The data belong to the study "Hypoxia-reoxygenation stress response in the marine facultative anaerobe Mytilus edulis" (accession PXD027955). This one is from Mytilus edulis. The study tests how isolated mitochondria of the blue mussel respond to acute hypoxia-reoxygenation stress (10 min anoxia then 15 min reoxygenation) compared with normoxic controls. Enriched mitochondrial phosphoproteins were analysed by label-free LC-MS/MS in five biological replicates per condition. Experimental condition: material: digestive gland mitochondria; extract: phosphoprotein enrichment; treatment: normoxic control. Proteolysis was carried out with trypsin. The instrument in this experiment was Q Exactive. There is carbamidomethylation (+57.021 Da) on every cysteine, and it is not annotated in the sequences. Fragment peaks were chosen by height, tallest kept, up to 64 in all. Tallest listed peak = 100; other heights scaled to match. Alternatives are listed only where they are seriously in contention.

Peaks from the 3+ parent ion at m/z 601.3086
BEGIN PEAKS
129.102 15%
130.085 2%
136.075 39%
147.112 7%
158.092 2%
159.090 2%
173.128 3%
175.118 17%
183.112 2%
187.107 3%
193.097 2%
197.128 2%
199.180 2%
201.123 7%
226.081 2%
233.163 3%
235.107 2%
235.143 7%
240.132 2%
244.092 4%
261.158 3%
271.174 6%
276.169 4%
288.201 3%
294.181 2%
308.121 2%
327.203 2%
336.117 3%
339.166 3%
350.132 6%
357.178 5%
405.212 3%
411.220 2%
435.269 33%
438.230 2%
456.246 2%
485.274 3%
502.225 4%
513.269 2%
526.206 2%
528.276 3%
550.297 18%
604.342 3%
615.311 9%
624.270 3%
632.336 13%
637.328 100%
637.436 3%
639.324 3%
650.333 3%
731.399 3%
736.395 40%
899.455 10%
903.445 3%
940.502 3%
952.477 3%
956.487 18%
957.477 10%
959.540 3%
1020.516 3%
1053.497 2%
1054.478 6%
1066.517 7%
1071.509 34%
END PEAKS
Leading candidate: FKENLVN(+0.98)GYVSDFLR
P(correct): 95%
Runners-up: none
Modified residues: deamidation on N7; Formula: C83H124N20O25; Calculated mass: 1800.9046 Da; Explained intensity: 79%; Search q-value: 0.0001; Protein: Tetraspanin (MEDL_42970, A0A8S3T9A2); Precursor neutral mass: 1800.904 Da; Residues the ladder does not order: F1-K2, N4-L5
Explained peaks: Imm-Y = 136.075 | y_1-NH3 = 158.092 | y_1 = 175.118 | int VS = 187.107 | int EN-H2O = 226.081 | int FL-CO = 233.163 | int EN = 244.092 | int FL = 261.158 | y_2-NH3 = 271.174 | b_2 = 276.169 | y_2 = 288.201 | int NLV = 327.203 | int N(+0.98)GY = 336.117 | int ENL-H2O = 339.166 | int SDF = 350.132 | int ENL = 357.178 | b_3 = 405.212 | y_3 = 435.269 | int ENLV = 456.246 | b_4-NH3 = 502.225 | y_4 = 550.297 | a_5 = 604.342 | b_5-NH3 = 615.311 | b_5 = 632.336 | y_5 = 637.328 | b_6 = 731.399 | y_6 = 736.395 | y_7 = 899.455 | b_8 = 903.445 | y_8 = 956.487 | y_9-H2O = 1053.497 | y_9-NH3 = 1054.478 | b_9 = 1066.517 | y_9 = 1071.509